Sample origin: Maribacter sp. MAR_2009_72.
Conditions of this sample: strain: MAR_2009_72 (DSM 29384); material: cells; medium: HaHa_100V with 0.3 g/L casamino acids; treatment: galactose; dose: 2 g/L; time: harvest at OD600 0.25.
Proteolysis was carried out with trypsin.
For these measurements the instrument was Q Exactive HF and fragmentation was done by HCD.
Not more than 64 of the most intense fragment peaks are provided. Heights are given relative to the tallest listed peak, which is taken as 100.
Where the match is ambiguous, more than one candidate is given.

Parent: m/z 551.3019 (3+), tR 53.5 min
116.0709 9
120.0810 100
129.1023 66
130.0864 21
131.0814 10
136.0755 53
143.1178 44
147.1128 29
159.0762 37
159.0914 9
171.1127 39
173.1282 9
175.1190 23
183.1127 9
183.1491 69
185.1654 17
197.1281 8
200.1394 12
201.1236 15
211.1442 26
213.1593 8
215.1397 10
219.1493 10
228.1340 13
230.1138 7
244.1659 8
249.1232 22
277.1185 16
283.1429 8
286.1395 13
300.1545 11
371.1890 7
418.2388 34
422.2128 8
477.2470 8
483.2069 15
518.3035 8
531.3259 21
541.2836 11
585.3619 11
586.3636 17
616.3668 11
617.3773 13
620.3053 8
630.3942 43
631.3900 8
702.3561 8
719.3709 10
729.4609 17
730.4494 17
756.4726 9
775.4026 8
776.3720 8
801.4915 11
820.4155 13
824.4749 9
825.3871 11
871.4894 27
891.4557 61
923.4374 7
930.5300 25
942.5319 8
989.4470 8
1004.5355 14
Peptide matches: {"GNHLPE(me)NFVVLGVSR": "strong, 85%"}
Mods: methylation on E6; Theoretical neutral mass: 1650.8842 Da; Precursor error: -0.2 ppm; Intensity explained: 21%; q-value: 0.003; Order taken from the database: G1-L4, P5-N7, G12-S14
Labelled peaks:
116.0709 9 ?
120.0810 100 immonium F
129.1023 66 ?
130.0864 21 ?
131.0814 10 ?
136.0755 53 ?
143.1178 44 ?
147.1128 29 ?
159.0762 37 ?
159.0914 9 ?
171.1127 39 ?
173.1282 9 ?
175.1190 23 y1
183.1127 9 ?
183.1491 69 ?
185.1654 17 ?
197.1281 8 ?
200.1394 12 ?
201.1236 15 ?
211.1442 26 ?
213.1593 8 ?
215.1397 10 ?
219.1493 10 ?
228.1340 13 ?
230.1138 7 ?
244.1659 8 ?
249.1232 22 ?
277.1185 16 ?
283.1429 8 ?
286.1395 13 ?
300.1545 11 ?
371.1890 7 ?
418.2388 34 y4
422.2128 8 b4
477.2470 8 ?
483.2069 15 ?
518.3035 8 ?
531.3259 21 y5
541.2836 11 ?
585.3619 11 ?
586.3636 17 ?
616.3668 11 ?
617.3773 13 ?
620.3053 8 ?
630.3942 43 y6
631.3900 8 ?
702.3561 8 ?
719.3709 10 ?
729.4609 17 y7
730.4494 17 ?
756.4726 9 ?
775.4026 8 ?
776.3720 8 b7
801.4915 11 ?
820.4155 13 ?
824.4749 9 ?
825.3871 11 ?
871.4894 27 ?
891.4557 61 ?
923.4374 7 b8
930.5300 25 ?
942.5319 8 ?
989.4470 8 ?
1004.5355 14 ?